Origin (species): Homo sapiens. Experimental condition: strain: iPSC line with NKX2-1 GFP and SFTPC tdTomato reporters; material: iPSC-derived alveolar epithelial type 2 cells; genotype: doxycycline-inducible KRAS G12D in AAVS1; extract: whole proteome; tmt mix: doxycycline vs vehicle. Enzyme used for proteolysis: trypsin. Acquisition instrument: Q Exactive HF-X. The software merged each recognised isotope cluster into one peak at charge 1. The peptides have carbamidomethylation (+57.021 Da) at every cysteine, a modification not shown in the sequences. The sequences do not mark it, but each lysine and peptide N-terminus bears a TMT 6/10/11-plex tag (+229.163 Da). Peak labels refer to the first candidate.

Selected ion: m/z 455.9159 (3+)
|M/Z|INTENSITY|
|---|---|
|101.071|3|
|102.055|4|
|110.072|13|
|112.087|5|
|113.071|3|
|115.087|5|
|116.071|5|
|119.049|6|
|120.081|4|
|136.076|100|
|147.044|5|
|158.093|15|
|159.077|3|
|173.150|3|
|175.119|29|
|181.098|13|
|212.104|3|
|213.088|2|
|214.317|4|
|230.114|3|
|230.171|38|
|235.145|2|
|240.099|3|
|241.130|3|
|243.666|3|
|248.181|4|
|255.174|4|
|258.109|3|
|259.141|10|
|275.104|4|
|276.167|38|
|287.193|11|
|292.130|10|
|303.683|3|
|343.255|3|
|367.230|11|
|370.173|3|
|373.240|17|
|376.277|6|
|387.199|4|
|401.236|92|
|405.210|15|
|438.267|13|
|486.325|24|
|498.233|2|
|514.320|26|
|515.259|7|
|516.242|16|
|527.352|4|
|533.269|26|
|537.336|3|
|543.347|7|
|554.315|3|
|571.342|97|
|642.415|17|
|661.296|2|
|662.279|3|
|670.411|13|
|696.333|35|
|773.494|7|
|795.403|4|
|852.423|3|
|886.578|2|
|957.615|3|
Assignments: 175.119 (y1 +R) | 276.167 (y2 +T) | 405.210 (y3 +E) | 533.269 (y4 +Q) | 696.333 (y5 +Y) | 795.403 (y6 +V) | 852.423 (y7 +G) | 287.193 (b1 +G) | 401.236 (b2 +N) | 514.320 (b3 +L) | 571.342 (b4 +G) | 670.411 (b5 +V) | 158.093 (y1-NH3) | 259.141 (y2-NH3) | 387.199 (y3-H2O) | 515.259 (y4-H2O) | 516.242 (y4-NH3) | 554.315 (b4-NH3) | 373.240 (a2) | 486.325 (a3) | 543.347 (a4) | 642.415 (a5) | 230.114 (internal QE-CO) | 240.099 (internal QE-H2O) | 258.109 (internal QE) | 292.130 (internal YQ) | 101.071 (imm(Q)) | 102.055 (imm(E)) | 112.087 (imm(R-NH3)) | 136.076 (imm(Y)) | 230.171 (cleaved tag)
Proposed sequence: GNLGVYQETR 99%
Modifications: only the fixed ones
Theoretical neutral mass: 1364.7251 Da
Mass error: +0.6 ppm
Explained intensity: 82%
Bond coverage: 9 of 9
Protein: CD2 antigen cytoplasmic tail-binding protein 2 (CD2BP2, O95400)
Residues: 213-222
Precursor neutral mass: 1364.726 Da